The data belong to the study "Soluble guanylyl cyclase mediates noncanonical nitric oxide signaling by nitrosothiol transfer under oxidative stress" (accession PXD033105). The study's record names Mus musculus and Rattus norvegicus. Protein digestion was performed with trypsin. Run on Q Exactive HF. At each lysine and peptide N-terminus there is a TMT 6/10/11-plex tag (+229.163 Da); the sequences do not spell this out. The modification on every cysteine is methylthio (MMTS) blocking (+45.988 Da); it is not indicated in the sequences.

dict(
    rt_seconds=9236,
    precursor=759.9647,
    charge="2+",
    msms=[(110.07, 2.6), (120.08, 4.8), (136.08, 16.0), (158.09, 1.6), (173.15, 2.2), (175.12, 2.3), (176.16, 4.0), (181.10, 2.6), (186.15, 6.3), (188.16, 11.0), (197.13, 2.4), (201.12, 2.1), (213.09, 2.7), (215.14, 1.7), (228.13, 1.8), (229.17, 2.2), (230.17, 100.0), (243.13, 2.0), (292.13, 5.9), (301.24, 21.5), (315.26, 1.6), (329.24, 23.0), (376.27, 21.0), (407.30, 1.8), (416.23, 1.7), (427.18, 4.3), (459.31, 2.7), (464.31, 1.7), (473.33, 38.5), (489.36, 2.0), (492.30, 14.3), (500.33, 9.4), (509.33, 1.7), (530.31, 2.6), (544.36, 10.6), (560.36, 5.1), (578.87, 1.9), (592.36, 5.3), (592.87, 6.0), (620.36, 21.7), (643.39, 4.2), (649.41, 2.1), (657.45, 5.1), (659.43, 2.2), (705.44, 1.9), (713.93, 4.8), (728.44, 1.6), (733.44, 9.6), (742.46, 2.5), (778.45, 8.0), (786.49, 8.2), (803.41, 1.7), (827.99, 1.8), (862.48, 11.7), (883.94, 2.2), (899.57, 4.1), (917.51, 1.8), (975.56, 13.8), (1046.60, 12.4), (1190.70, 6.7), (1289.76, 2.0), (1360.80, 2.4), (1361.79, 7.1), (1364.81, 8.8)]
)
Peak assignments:
tag ion	230.17
y2	473.33
b1	329.24
b3	620.36
a1	301.24
y1	376.27
Imm-Y	136.08
b2	492.30
b6	975.56
b7	1046.60
b5	862.48
y3	544.36
b4	733.44
y5	786.49
y8	1190.70
int. YQ	292.13
a3	592.36
y4	657.45
y6	899.57
int. IE	243.13
a4	705.44
a2	464.31
int. IE-CO	215.14
Leading candidate: VYQIELAPK
Est. probability: 99%
Lower-ranked matches: none in contention
PTMs: only the fixed ones
Chemical formula: C66[13C]8H121N13[15N]2O18
Calculated monoisotopic mass: 1517.9223 Da
Precursor mass error: -4.9 ppm
Matched intensity: 71%
Cleavages seen: 8 of 8
Neutral mass: 1517.915 Da
Order not shown by the fragments: none